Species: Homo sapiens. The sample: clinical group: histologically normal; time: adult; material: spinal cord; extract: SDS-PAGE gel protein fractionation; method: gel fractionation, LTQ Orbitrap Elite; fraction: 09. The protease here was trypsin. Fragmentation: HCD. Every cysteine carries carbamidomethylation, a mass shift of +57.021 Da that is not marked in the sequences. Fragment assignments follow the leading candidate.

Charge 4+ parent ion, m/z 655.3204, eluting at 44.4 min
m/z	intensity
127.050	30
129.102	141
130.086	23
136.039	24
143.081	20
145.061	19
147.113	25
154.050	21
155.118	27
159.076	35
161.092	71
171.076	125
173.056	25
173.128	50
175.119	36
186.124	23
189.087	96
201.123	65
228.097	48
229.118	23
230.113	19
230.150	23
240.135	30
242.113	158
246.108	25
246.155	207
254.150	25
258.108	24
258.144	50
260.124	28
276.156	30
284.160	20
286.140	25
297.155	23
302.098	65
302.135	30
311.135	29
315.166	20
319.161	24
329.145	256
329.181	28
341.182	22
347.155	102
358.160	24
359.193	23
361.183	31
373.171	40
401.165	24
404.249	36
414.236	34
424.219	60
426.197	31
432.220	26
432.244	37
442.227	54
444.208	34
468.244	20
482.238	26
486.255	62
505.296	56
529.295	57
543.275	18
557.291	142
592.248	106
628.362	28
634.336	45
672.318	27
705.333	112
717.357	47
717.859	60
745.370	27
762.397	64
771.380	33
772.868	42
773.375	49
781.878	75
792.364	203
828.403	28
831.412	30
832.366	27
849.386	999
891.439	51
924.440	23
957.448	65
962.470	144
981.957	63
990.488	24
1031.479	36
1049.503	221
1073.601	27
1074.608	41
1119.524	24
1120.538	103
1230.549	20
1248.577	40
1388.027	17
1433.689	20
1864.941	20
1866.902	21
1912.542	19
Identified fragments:
mz,ion
147.113,y1 +K
276.156,y2 +E
404.249,y3 +K
505.296,y4 +T
634.336,y5 +E
762.397,y6 +Q
891.439,y7 +E
717.357,y12++
781.878,y13++ +E
831.412,y14++ +V
924.440,y16++ +GE
981.957,y17++ +N(deam)
258.144,b2 +KE
373.171,b3 +D
486.255,b4 +I
557.291,b5 +A
771.380,b7 +VN(deam)
828.403,b8 +G
957.448,b9 +E
705.333,b19+++
129.102,y1-H2O
130.086,y1-NH3
745.370,y6-NH3
772.868,y13-H2O++
240.135,b2-H2O
468.244,b4-H2O
230.150,a2
529.295,a5
286.140,internal-AVN(deam)
297.155,internal-EGK-H2O
302.098,internal-N(deam)GE
315.166,internal-EGK
341.182,internal-ETK-H2O
358.160,internal-EDI
359.193,internal-ETK
401.165,internal-VN(deam)GE
414.236,internal-VEGK
444.208,internal-EGKE
717.859,y12++ 13C
773.375,y13-H2O++ 13C
Best candidate: KEDIAVN(deam)GEVEGKEEVEQETKEK
Confidence in the match: 99%
Lower-ranked matches: none
Modified residues: deamidation on N7 | Theoretical neutral mass: 2617.2607 Da | Precursor mass error: -3.1 ppm | Bond coverage: 17 of 22 | From protein: Neurofilament medium polypeptide (NEFM, P07197) | Stretches of unproven order: K1-E2, G12-V16